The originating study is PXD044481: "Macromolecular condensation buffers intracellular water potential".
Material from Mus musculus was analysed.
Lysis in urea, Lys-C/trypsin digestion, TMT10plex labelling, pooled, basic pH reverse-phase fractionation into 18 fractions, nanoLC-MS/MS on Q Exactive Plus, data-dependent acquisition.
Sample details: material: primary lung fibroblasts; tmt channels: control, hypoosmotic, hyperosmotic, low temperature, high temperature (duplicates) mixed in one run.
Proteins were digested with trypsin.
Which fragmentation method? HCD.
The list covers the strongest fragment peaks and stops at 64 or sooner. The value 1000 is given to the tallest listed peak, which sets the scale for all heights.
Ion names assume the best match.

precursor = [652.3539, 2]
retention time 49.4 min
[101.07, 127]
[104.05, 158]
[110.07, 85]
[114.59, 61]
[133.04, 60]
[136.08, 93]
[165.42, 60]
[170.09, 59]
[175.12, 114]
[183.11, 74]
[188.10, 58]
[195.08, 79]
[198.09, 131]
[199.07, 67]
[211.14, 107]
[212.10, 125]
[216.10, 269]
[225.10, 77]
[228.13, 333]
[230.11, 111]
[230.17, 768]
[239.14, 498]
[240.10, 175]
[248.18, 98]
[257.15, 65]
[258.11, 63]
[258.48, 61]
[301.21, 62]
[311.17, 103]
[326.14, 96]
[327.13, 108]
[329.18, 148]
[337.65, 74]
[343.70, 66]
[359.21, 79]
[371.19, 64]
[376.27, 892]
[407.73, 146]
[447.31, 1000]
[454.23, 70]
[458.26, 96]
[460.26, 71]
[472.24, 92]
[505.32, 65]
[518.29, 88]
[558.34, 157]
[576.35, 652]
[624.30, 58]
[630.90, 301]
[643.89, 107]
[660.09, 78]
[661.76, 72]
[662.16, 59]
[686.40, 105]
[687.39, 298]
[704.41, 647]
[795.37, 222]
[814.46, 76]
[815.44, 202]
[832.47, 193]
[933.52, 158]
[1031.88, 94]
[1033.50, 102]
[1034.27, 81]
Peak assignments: {"447.31": "y2", "376.27": "y1", "230.17": "intact tag", "576.35": "y3", "704.41": "y4", "239.14": "b2-H2O", "228.13": "int LN", "687.39": "y4-NH3", "216.10": "int NT", "815.44": "y5-NH3", "832.47": "y5", "240.10": "int QE-H2O", "933.52": "y6", "558.34": "y3-H2O", "329.18": "int LNT", "407.73": "y5-H2O++", "198.09": "int NT-H2O", "101.07": "immonium Q", "212.10": "int TQ-H2O", "230.11": "int TQ", "686.40": "y4-H2O", "311.17": "int LNT-H2O", "458.26": "y6-H2O++", "472.24": "b4", "814.46": "y5-H2O", "454.23": "b4-H2O", "343.70": "y4-H2O++", "257.15": "b2", "371.19": "b3", "258.11": "int QE", "188.10": "int NT-CO"}
Proposed peptide: (ac)-TLNTQQEAK(tmt)
Confidence: almost certain
Mods: acetylation on the N-terminus and a TMT 6/10/11-plex tag on K9; Bonds covered: 7 of 8; Source protein: GTP-binding protein REM 1 (Rem1, O35929); Precursor neutral mass: 1302.693 Da; Residues the ladder does not order: T1-L2